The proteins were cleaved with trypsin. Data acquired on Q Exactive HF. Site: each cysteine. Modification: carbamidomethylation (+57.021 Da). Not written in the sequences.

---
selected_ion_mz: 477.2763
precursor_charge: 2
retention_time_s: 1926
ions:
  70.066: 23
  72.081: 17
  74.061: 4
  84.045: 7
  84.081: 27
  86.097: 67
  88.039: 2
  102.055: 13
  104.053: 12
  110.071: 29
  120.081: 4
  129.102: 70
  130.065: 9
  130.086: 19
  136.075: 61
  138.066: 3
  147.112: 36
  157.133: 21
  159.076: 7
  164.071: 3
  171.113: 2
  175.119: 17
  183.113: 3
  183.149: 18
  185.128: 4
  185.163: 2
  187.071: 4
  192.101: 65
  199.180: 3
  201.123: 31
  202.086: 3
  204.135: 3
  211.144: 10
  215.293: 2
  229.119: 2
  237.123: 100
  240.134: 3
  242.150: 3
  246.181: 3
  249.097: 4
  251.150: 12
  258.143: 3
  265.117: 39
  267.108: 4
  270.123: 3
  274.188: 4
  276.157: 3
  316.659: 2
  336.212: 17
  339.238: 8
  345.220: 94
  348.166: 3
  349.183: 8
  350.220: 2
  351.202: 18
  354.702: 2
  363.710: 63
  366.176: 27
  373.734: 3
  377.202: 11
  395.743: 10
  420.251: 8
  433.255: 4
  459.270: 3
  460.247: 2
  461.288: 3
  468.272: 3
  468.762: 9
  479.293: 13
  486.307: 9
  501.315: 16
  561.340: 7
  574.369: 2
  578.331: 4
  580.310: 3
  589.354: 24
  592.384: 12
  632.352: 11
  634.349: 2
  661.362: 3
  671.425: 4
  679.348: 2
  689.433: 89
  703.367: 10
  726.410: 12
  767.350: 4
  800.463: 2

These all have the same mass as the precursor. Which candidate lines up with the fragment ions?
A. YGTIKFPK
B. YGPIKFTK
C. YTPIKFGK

Answer: C (YTPIKFGK). For the b and y ions, the match counts are 2 for A, 2 for B and 9 for C.

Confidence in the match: high
Marked peaks:
* 147.112 = y1
* 204.135 = y2
* 351.202 = y3
* 479.293 = y4
* 592.384 = y5
* 689.433 = y6
* 345.220 = y6^2
* 395.743 = y7^2
* 265.117 = b2
* 129.102 = y1-18
* 130.086 = y1-17
* 461.288 = y4-18
* 237.123 = a2
* 468.272 = prec-18^2
* 468.762 = prec-17^2
* 183.149 = internal PI-28
* 211.144 = internal PI
* 339.238 = internal PIK
* 486.307 = internal PIKF
* 70.066 = imm(P)
* 74.061 = imm(T)
* 84.081 = imm(K-17)
* 86.097 = imm(L/I)
* 120.081 = imm(F)
* 136.075 = imm(Y)